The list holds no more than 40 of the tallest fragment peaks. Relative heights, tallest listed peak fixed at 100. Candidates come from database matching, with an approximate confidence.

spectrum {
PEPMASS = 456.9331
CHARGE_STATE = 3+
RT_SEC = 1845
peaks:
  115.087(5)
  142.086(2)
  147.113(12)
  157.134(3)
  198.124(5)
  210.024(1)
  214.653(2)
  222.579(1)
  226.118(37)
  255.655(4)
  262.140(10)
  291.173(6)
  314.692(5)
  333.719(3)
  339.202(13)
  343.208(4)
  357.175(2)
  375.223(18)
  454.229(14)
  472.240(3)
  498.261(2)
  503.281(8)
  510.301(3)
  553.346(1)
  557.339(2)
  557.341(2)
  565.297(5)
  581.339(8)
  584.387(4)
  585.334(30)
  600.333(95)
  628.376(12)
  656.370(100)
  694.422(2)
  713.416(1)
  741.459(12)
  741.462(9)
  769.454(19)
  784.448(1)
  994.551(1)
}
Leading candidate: K[Carboxymethyl]RIEAIPQIDK - 0.70; or another sequence or form - 0.30
Observed mass: 1367.777 Da
Assignments: 147.113 y1; 262.140 y2; 375.223 y3; 503.281 y4; 600.333 y5; 713.416 y6; 784.448 y7; 343.208 b2; 585.334 b4; 656.370 b5; 769.454 b6; 557.339 a4; 628.376 a5; 741.459 a6; 198.124 internal-PQ-CO; 226.118 internal-PQ; 339.202 internal-IPQ; 357.175 internal-QID; 454.229 internal-PQID

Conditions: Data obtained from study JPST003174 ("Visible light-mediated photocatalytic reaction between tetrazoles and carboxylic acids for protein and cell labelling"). Sample conditions: material: glutathione S-transferase protein. Protease for the digest: trypsin. Fragmented by HCD.